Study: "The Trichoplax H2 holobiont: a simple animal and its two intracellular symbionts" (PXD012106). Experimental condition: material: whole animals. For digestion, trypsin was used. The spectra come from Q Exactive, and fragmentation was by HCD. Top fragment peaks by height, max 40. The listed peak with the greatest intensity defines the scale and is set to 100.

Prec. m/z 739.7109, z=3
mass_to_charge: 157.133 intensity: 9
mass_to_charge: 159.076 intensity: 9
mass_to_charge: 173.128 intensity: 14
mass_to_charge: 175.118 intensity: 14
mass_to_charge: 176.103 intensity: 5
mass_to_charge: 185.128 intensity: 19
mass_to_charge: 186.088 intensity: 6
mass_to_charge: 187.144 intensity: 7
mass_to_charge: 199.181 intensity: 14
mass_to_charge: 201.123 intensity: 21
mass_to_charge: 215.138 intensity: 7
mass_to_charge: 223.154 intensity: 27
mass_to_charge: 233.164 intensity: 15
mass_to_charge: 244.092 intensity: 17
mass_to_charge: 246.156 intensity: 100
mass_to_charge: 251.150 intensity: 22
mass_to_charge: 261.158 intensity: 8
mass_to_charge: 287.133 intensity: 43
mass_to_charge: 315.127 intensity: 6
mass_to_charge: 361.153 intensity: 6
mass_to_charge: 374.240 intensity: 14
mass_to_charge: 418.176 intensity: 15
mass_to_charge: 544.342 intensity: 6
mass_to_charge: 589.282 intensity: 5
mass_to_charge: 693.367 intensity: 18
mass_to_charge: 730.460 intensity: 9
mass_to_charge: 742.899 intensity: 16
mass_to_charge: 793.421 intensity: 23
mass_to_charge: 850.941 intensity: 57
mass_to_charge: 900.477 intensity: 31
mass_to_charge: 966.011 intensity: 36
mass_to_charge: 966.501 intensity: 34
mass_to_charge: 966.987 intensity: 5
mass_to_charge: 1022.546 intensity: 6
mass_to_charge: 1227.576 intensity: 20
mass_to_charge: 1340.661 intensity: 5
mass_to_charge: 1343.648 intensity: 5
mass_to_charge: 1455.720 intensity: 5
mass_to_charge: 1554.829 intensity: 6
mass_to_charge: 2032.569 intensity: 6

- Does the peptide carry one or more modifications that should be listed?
  None to report.

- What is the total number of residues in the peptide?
  It contains 20 residues.

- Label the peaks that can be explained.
  159.076 b2
173.128 int. TV-28
175.118 y1
186.088 int. GQ
187.144 int. TI-28
201.123 int. TV
215.138 int. TI
246.156 y2
287.133 b3
418.176 b4
589.282 y5
693.367 y12^2+
742.899 y13^2+
793.421 y14^2+
850.941 y15^2+
900.477 y16^2+
966.011 y17^2+
1455.720 b14-17

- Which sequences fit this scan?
  TGQMVDTVAQTIINRPMDAR
Match probability: 0.99

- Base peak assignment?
  mz=246.156; ion=y2; description=the last 2 residues (AR), charge 1+

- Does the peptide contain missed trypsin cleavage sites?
  None.

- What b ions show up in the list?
  b2, b3 and b4.

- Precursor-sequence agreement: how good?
  Calculated m/z 739.7087 implies an error of +3.0 ppm.